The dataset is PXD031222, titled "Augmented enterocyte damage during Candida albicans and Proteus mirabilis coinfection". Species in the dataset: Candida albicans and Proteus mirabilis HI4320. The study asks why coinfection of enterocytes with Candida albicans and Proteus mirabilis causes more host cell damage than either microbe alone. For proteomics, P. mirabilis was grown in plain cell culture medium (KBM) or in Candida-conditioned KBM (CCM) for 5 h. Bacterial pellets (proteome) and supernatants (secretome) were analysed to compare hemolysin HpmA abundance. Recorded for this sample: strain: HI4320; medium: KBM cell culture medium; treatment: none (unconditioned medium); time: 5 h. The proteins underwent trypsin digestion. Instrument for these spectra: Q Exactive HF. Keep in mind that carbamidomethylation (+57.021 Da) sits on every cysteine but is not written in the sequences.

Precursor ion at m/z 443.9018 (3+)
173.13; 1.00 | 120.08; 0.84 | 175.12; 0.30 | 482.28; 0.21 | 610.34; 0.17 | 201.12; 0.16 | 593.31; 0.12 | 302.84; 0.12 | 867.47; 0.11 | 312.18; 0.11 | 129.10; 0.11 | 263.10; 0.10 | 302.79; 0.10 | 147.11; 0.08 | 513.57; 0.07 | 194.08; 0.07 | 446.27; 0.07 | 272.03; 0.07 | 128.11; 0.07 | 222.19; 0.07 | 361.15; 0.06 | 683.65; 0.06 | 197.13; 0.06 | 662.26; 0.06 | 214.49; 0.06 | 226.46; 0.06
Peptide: SLFDGSLQGIHR (0.99)
Mods: none
Molecular formula: C58H92N18O18
Theoretical neutral mass: 1328.6837 Da
Error: -0.1 ppm
Matched intensity: 73%
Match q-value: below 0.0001
Source protein: Carbamoyl phosphate synthase small chain (carA, B4F2U0)
Organism: Proteus mirabilis
Ion assignments:
y1	175.12
y2	312.18
y4	482.28
y5	610.34
y8	867.47
b2	201.12
y5-NH3	593.31
a2	173.13
internal-FD	263.10
imm F	120.08